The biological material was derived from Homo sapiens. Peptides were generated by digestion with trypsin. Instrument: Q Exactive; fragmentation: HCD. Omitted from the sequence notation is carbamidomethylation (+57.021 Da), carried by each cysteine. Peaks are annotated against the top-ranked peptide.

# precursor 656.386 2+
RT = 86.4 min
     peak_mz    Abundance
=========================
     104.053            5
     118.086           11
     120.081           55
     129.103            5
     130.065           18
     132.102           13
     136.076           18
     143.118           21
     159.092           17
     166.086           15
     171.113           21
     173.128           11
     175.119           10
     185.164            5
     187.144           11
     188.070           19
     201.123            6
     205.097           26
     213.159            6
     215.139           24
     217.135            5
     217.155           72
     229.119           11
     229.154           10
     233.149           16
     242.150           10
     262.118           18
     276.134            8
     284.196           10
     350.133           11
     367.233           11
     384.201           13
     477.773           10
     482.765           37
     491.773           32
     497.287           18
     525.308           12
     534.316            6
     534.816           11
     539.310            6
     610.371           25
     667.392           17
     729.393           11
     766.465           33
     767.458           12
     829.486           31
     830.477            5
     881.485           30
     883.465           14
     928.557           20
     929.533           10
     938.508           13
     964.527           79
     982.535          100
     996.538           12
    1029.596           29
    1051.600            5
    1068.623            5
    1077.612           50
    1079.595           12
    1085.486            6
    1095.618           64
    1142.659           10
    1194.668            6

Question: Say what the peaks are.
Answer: 118.086 is y1+ +V; 217.155 is y2+ +V; 384.201 is b3+ +VFH; 497.287 is b4+ +L; 610.371 is b5+ +L; 667.392 is b6+ +G; 766.465 is b7+ +V; 881.485 is b8+ +D; 982.535 is b9+ +T; 491.773 is b9++; 1095.618 is b10+ +L; 964.527 is b9-H2O+; 482.765 is b9-H2O++; 1077.612 is b10-H2O+; 539.310 is b10-H2O++; 143.118 is int. LG-CO; 171.113 is int. LG; 185.164 is int. LV-CO; 187.144 is int. TL-CO; 213.159 is int. LV; 215.139 is int. TL; 284.196 is int. LLG; 120.081 is Imm-F

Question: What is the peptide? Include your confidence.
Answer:
- VFHLLGVDTLVV | 0.99

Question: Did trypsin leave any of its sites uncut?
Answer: No missed cleavages.

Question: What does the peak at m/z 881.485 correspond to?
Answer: You are looking at b8+ at m/z 881.485, which corresponds to the first 8 residues (VFHLLGVD), charge 1+.

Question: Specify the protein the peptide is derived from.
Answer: Purine nucleoside phosphorylase (PNP, P00491), residues 102 to 113.